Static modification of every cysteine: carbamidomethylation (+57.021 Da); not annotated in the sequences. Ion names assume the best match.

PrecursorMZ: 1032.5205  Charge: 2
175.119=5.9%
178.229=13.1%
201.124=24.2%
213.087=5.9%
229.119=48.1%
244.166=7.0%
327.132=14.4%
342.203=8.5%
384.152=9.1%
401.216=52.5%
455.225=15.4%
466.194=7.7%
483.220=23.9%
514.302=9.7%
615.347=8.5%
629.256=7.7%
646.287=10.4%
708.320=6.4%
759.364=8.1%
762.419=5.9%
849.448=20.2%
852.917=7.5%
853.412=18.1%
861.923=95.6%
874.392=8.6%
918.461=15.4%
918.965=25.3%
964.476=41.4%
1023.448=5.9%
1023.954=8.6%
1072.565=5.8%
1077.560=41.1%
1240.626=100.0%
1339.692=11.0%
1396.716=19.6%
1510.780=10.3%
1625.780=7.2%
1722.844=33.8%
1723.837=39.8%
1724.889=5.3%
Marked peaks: y1 (175.12) | a2 (201.12) | internal PD (213.09) | b2 (229.12) | internal PDN (327.13) | b3 (342.20) | internal PDNG (384.15) | y3 (401.22) | internal PDNGV (483.22) | y4 (514.30) | y5 (615.35) | internal PDNGVY (646.29) | b7-NH3 (708.32) | y6 (762.42) | y7 (849.45) | y15-H2O 2+ (852.92) | y15-NH3 2+ (853.41) | y15 2+ (861.92) | y16 2+ (918.46) | y16 2+ isotope (918.97) | y8 (964.48) | y9 (1077.56) | y10 (1240.63) | y11 (1339.69) | y12 (1396.72) | y14 (1625.78) | y15 (1722.84) | y15 isotope (1723.84)
ID: DLLPDNGVYIDSFTLPER [very high, 99%]
Elemental formula: C93H142N22O31 | Mass error: +2.6 ppm | Matched intensity: 87% | Cleavages seen: 14 of 17 | Stretches of unproven order: D1-L2, D5-N6, P16-E17

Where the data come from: Protease for the digest: trypsin. Fragmentation by HCD; spectra measured on Orbitrap Fusion Lumos.